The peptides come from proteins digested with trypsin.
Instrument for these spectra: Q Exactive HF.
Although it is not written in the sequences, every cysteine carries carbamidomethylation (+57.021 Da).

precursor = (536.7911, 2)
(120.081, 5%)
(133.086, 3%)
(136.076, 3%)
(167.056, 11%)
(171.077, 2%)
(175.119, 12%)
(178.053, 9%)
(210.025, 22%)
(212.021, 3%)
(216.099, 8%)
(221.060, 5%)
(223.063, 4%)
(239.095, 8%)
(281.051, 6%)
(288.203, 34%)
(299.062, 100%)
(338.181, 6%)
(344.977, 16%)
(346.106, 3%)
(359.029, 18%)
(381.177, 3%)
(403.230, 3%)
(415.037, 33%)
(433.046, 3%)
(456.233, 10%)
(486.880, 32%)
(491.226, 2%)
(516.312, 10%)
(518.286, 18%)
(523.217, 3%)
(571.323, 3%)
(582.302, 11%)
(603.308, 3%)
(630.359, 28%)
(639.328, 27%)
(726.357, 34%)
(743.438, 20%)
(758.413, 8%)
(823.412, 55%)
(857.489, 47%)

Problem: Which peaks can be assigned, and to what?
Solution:
| m/z | ion |
|---|---|
| 857.489 | y7 |
| 288.203 | y2 |
| 630.359 | y5 |
| 743.438 | y6 |
| 175.119 | y1 |
| 516.312 | y4 |
| 216.099 | b2 |
| 403.230 | y3 |

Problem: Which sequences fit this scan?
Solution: TNNLNLDIR (prob. 99%)

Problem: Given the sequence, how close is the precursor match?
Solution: That is an error of +0.3 ppm, since the calculated m/z is 536.7909.

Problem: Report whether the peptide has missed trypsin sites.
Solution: Zero missed sites.

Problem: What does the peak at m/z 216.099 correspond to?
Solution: At m/z 216.099 the ion is b2, which denotes the first 2 residues (TN), charge 1+.

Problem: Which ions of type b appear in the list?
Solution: b2.